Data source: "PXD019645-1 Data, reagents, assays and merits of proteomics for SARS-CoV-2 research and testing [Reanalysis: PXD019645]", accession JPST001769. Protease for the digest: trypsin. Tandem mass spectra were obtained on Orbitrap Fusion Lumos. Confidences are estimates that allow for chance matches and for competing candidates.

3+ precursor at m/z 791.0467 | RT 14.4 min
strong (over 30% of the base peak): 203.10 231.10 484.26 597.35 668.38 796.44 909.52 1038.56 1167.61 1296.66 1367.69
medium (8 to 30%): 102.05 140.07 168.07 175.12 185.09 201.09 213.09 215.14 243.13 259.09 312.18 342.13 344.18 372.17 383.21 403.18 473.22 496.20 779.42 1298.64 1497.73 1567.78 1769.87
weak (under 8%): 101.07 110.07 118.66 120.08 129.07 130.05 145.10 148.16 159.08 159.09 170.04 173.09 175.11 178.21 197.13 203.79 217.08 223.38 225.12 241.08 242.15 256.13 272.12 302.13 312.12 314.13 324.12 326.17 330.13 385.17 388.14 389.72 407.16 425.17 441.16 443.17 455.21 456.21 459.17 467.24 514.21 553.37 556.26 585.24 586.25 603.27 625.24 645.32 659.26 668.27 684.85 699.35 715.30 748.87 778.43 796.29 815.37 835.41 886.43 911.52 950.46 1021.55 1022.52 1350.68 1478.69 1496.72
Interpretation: TELEETTAEAEEEIQALTAHR
Confidence in the match: 99%
Calculated mass: 2370.1187 Da
Precursor mass error: -0.2 ppm
Cleavages seen: 18 of 20
Stretches of unproven order: T1-E2
Fragment matches: 175.12 y1, 312.18 y2, 383.21 y3, 484.26 y4, 597.35 y5, 668.38 y6, 796.44 y7, 909.52 y8, 1038.56 y9, 1167.61 y10, 1296.66 y11, 1367.69 y12, 1496.72 y13, 748.87 y13++, 1567.78 y14, 1769.87 y16, 231.10 b2, 344.18 b3, 473.22 b4, 467.24 y4-NH3, 778.43 y7-H2O, 779.42 y7-NH3, 389.72 y7-H2O++, 1021.55 y9-NH3, 1350.68 y12-NH3, 213.09 b2-H2O, 326.17 b3-H2O, 455.21 b4-H2O, 203.10 a2, 145.10 int(TA-CO), 173.09 int(TA), 197.13 int(LT-H2O), 201.09 int(AE), 215.14 int(LT), 225.12 int(EL-H2O), 241.08 int(EE-H2O), 242.15 int(IQ), 243.13 int(EL), 259.09 int(EE), 272.12 int(AEA), 302.13 int(TAE), 312.12 int(EAE-H2O), 330.13 int(EAE), 372.17 int(ELE), 388.14 int(EEE), 403.18 int(ETTA), 459.17 int(EAEE), 101.07 imm. Q, 102.05 imm. E, 110.07 imm. H